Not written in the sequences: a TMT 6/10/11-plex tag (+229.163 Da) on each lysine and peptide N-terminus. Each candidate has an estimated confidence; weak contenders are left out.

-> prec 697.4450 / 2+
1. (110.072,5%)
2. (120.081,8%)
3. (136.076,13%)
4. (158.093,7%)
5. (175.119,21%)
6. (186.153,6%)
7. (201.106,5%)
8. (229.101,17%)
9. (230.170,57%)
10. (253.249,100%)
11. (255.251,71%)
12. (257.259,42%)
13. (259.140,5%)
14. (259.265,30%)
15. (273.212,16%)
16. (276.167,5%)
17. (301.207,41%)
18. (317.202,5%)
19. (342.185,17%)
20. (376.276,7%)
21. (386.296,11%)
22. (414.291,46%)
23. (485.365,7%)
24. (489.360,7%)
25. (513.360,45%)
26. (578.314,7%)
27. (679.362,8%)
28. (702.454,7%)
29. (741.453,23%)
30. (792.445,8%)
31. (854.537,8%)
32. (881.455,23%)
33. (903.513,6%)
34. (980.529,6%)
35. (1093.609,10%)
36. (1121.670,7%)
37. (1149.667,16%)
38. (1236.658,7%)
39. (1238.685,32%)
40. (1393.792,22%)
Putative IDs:
* SFNTIILK: probable, 90%
PTMs: only the fixed ones | Calculated mass: 1392.8746 Da | Backbone bonds with an ion: 6 of 7 | From protein: Calcium-binding protein cml21 (KIW84_043317, A0A9D4XH71) | Position in protein: 41-48 | Taxon: Pisum sativum | Precursor neutral mass: 1392.875 Da | Stretches of unproven order: F2-N3
Explained peaks: 376.28: y1+ +K, 489.36: y2+ +L, 317.20: b1+ +S, 578.31: b3+ +FN, 679.36: b4+ +T, 792.45: b5+ +I, 120.08: imm. F, 230.17: tag ion
Likely co-fragmented peptide: ALVPMIYTTR [z=2] - 175.12: y1+, 276.17: y2+, 414.29: b2+, 513.36: b3+, 741.45: b5+, 854.54: b6+, 881.46: y7+, 980.53: y8+, 1093.61: y9+

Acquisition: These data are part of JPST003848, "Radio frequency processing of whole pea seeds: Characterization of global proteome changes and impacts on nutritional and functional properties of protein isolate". The sample was obtained from Lathyrus oleraceus subsp. oleraceus. Recorded for this sample: material: seed protein isolate. Digestion protease: trypsin. Tandem mass spectra were obtained on Q Exactive.